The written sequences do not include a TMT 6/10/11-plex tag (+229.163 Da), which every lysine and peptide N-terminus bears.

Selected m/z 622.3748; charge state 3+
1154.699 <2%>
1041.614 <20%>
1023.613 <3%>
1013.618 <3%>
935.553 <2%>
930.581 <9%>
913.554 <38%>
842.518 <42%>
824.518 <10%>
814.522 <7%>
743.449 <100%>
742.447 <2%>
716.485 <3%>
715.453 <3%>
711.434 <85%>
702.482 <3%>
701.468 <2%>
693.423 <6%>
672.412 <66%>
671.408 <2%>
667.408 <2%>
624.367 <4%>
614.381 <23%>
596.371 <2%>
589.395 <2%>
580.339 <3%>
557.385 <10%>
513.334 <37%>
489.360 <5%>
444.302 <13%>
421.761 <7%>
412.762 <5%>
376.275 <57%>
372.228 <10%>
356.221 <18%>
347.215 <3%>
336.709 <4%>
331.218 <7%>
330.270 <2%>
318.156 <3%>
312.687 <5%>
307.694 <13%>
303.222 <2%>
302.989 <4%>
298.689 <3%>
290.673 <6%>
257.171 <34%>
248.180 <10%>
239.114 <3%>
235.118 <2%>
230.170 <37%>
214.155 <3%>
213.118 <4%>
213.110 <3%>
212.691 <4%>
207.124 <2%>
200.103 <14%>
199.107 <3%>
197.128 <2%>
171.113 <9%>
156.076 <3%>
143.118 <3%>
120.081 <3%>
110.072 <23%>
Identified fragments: y1 +K = 376.275 | y2 +H = 513.334 | y2²⁺ = 257.171 | y3 +T = 614.381 | y3²⁺ = 307.694 | y4 +P = 711.434 | y4²⁺ = 356.221 | y5 +L = 824.518 | y5²⁺ = 412.762 | y7 +AQ = 1023.613 | b1 +T = 331.218 | b2 +L = 444.302 | b3 +L = 557.385 | b4 +D = 672.412 | b5 +A = 743.449 | b6 +V = 842.518 | b7 +A = 913.554 | b8 +Q = 1041.614 | b9 +L = 1154.699 | y3-H2O = 596.371 | y3-H2O²⁺ = 298.689 | y4-H2O = 693.423 | y4-H2O²⁺ = 347.215 | y6-NH3 = 935.553 | a1 = 303.222 | a5 = 715.453 | a6 = 814.522 | a8 = 1013.618 | AV-CO internal = 143.118 | AV internal = 171.113 | PT internal = 199.107 | AQ internal = 200.103 | TH internal = 239.114 | imm H = 110.072 | tag ion = 230.170
First choice: TLLDAVAQLPTHK - high
PTMs: only the fixed ones | Formula: C79[13C]8H147N19[15N]2O23 | Cleavages seen: 12 of 12 | Order taken from the database: none

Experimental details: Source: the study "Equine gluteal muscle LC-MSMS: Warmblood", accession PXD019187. The sample was obtained from Equus caballus. Proteolysis was carried out with trypsin. Acquired on Q Exactive HF.